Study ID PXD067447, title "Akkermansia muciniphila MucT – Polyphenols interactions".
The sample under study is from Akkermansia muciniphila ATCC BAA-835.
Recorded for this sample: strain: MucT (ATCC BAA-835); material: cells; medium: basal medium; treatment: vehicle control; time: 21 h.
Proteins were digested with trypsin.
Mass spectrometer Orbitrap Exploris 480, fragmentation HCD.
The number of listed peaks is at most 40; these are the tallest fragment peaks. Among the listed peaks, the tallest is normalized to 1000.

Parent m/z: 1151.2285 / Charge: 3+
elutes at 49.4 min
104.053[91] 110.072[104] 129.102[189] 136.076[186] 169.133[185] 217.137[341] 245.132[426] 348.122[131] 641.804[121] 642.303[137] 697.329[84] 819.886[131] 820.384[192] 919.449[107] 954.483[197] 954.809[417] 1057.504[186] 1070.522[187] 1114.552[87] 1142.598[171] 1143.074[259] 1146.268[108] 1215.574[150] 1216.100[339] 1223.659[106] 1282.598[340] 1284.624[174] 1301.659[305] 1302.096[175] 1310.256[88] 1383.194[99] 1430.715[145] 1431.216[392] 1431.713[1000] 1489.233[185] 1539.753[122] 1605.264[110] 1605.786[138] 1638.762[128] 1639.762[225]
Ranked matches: {"LMMTDPYGIFGIFKAQPMQPEHAEWLAACR": "low, 60%"}
Fragment assignments:
104.053[91](imm M) 110.072[104](imm H) 129.102[189](?) 136.076[186](imm Y) 169.133[185](?) 217.137[341](a2+) 245.132[426](b2+) 348.122[131](MTD internal) 641.804[121](y11++) 642.303[137](y11++ 13C) 697.329[84](y12-NH3++) 819.886[131](y14++) 820.384[192](y14++ 13C) 919.449[107](y8+) 954.483[197](?) 954.809[417](?) 1057.504[186](?) 1070.522[187](?) 1114.552[87](?) 1142.598[171](?) 1143.074[259](?) 1146.268[108](?) 1215.574[150](y21++) 1216.100[339](?) 1223.659[106](?) 1282.598[340](y11+) 1284.624[174](?) 1301.659[305](?) 1302.096[175](?) 1310.256[88](?) 1383.194[99](?) 1430.715[145](y25++) 1431.216[392](y25++ 13C) 1431.713[1000](y25++ 13C2) 1489.233[185](?) 1539.753[122](?) 1605.264[110](?) 1605.786[138](?) 1638.762[128](y14+) 1639.762[225](y14+ 13C)